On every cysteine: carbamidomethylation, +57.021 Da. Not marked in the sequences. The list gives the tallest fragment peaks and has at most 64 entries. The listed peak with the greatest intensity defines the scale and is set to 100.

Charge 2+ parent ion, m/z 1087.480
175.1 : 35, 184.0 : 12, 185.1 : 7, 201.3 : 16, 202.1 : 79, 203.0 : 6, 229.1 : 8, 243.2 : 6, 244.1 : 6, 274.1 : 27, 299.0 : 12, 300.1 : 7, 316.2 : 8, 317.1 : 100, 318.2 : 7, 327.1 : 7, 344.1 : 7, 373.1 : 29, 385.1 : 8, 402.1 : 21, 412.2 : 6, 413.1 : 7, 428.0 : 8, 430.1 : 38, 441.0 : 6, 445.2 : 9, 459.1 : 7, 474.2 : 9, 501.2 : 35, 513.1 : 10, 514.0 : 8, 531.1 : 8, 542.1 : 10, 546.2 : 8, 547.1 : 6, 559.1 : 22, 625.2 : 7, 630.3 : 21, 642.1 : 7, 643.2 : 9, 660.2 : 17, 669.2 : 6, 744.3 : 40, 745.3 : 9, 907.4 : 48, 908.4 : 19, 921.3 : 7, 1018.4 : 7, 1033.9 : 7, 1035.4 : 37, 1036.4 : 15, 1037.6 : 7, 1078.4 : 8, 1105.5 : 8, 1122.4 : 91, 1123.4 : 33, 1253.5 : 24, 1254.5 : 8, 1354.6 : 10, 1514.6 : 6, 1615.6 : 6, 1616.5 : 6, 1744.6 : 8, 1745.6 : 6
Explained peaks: y1 = 175.1, b2-18 = 184.0, b2 = 202.1, y2 = 274.1, b3-18 = 299.0, b3 = 317.1, y3 = 373.1, a4 = 402.1, b4-18 = 412.2, b4-17 = 413.1, b4 = 430.1, y4 = 501.2, a5 = 531.1, b5-17 = 542.1, b5 = 559.1, y5 = 630.3, b6-18 = 642.1, b6-17 = 643.2, b6 = 660.2, y6 = 744.3, y6 iso1 = 745.3, y7 = 907.4, y7 iso1 = 908.4, b8 = 921.3, y8-17 = 1018.4, y8 = 1035.4, y8 iso1 = 1036.4, parent-18^2 = 1078.4, y9-17 = 1105.5, y9 = 1122.4, y9 iso1 = 1123.4, y10 = 1253.5, y10 iso1 = 1254.5, y11 = 1354.6, y12 = 1514.6, y13 = 1615.6, y13 iso1 = 1616.5, y14 = 1744.6, y14 iso1 = 1745.6
Likeliest peptide: NSDIETCTMSQYNEQVVR 0.99
Chemical formula: C87H140N26O35S2 | Intensity explained: 82% | From protein: Uncharacterized protein, isoform B (Dmel\CG10600, B7YZX6) | Species: Drosophila melanogaster

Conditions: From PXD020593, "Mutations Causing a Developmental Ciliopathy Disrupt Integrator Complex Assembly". Species listed for the study: Drosophila melanogaster and Homo sapiens. The sample: strain: S2. For digestion, trypsin was used. Data acquired on Orbitrap Fusion. Fragment m/z values are accurate only to about 0.5.